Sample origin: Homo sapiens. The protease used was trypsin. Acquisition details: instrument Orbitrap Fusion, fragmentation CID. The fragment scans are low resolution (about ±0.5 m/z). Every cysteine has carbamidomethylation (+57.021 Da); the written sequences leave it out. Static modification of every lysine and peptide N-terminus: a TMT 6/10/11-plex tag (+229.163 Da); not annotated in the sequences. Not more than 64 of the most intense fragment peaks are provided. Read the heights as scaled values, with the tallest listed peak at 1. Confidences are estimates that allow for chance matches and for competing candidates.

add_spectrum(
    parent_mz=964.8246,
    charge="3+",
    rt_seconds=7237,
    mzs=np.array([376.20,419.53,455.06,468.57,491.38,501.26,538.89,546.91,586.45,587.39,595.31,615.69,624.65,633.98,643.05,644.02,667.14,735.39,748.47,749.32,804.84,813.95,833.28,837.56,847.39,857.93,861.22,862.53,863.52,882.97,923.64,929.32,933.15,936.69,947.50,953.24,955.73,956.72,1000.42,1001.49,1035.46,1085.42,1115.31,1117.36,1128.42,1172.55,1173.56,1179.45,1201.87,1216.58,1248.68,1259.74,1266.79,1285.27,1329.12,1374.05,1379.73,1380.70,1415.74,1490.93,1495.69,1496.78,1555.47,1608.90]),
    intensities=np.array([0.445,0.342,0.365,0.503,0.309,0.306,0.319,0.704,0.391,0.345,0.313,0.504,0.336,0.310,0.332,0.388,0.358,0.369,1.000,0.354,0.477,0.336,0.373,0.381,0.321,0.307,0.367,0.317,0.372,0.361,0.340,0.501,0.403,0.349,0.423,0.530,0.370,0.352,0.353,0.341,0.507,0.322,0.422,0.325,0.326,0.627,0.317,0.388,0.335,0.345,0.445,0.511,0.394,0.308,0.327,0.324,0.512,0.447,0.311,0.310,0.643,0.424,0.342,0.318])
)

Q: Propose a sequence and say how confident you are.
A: DHIIEVVGSSMPLIGDHQDEDK, 0.90

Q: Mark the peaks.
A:
y1 376.20
y2 491.38
b8 2+ 546.91
b3 595.31
b10 2+ 633.98
y4 735.39
y11 2+ 748.47
y12 2+ 813.95
b5 837.56
b14 2+ 861.22
y5 863.52
y15 2+ 929.32
y6 1000.42
b7 1035.46
y7 1115.31
y8 1172.55
y8 M+1 1173.56
b9 1179.45
b20 2+ 1201.87
y11 1495.69
y11 M+1 1496.78

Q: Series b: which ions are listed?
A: b3, b5, b7, b8, b9, b10, b14 and b20.

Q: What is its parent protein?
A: Synapsin-1 (SYN1, P17600), residues 382 to 403.

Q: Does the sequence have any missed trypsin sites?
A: No.